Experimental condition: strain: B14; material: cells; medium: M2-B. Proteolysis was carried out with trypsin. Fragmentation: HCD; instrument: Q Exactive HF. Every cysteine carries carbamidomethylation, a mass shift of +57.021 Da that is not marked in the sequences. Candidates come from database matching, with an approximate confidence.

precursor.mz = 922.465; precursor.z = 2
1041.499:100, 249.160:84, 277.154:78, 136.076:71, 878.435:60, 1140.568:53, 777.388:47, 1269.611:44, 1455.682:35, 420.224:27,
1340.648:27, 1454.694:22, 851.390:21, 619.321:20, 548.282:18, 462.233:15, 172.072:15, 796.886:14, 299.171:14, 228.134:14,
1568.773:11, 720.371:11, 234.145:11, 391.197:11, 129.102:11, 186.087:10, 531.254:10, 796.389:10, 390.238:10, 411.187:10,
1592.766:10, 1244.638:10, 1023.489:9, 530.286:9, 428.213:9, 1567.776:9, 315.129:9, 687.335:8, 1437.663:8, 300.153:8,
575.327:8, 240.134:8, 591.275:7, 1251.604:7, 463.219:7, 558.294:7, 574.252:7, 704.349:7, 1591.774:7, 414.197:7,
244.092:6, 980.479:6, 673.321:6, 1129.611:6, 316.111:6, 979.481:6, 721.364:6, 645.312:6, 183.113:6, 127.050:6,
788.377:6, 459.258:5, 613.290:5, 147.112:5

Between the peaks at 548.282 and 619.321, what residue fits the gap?
The observed gap, 71.039, agrees with the residue mass of alanine (A), 71.037.

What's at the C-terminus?
Lysine, i.e. K.

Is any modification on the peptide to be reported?
None.

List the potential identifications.
LYLNAEVYTGTAQWSK, confident

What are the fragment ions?
m/z 129.102: y1-H2O
m/z 136.076: Imm-Y
m/z 147.112: y1
m/z 186.087: int(NA)
m/z 228.134: int(LN)
m/z 234.145: y2
m/z 249.160: a2
m/z 277.154: b2
m/z 299.171: int(LNA)
m/z 300.153: int(AEV)
m/z 315.129: int(NAE)
m/z 390.238: b3
m/z 391.197: int(YLN)
m/z 414.197: int(NAEV)
m/z 420.224: y3
m/z 428.213: int(LNAE)
m/z 463.219: int(AEVY)
m/z 531.254: y4-NH3
m/z 548.282: y4
m/z 558.294: b5-NH3
m/z 619.321: y5
m/z 687.335: b6-NH3
m/z 720.371: y6
m/z 777.388: y7
m/z 878.435: y8
m/z 1023.489: y9-H2O
m/z 1041.499: y9
m/z 1140.568: y10
m/z 1251.604: y11-H2O
m/z 1269.611: y11
m/z 1340.648: y12
m/z 1437.663: y13-NH3
m/z 1454.694: y13
m/z 1567.776: y14
m/z 1568.773: y14 isotope
m/z 1592.766: b14-H2O
Apparently also in the isolation window: GNIDYGYVSDADKITGYVYPNTSNVKPYESGNGK (4+), giving b2 172.072, y5 462.233, y6 591.275, y8 851.390, y9 979.481, y15 1591.774